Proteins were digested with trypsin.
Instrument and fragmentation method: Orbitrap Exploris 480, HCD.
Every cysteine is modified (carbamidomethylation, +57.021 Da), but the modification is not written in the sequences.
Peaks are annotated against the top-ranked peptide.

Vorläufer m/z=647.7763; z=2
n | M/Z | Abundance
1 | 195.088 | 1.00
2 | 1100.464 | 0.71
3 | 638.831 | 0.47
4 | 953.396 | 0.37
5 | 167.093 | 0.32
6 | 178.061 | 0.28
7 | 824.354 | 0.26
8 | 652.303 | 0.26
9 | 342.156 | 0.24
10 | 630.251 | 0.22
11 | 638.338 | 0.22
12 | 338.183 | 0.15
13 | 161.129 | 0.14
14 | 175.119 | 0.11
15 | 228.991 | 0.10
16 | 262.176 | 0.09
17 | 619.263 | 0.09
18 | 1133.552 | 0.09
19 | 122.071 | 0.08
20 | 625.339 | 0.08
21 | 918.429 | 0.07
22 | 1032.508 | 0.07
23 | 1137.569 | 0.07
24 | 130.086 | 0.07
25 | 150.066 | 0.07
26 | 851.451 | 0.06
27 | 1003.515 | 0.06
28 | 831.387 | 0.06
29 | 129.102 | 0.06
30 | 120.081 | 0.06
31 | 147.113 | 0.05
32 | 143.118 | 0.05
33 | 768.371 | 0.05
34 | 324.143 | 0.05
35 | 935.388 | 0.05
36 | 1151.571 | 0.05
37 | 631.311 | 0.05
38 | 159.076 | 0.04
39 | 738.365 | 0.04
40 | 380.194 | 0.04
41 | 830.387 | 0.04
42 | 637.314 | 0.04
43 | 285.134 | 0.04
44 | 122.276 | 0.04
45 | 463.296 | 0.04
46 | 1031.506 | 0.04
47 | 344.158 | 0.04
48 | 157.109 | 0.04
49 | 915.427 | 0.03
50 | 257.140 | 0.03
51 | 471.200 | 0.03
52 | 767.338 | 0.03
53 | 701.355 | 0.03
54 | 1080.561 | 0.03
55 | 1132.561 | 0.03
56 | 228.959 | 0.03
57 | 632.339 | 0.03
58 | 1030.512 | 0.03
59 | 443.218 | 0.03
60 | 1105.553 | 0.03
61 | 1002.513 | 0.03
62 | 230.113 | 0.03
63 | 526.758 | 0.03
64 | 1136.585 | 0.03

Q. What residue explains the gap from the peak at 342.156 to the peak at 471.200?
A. The residue matching the gap of 129.044 is glutamate (E), residue mass 129.043.

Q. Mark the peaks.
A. 175.119 [y1], 338.183 [y2], 652.303 [y5], 767.338 [y6], 824.354 [y7], 953.396 [y8], 1100.464 [y9], 619.263 [y10^2+], 195.088 [b2], 342.156 [b3], 471.200 [b4], 157.109 [y1-H2O], 935.388 [y8-H2O], 324.143 [b3-H2O], 167.093 [a2], 257.140 [internal HF-CO], 285.134 [internal HF], 120.081 [immonium F]

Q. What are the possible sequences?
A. GHFEGDGQEYR
Assignment confidence: high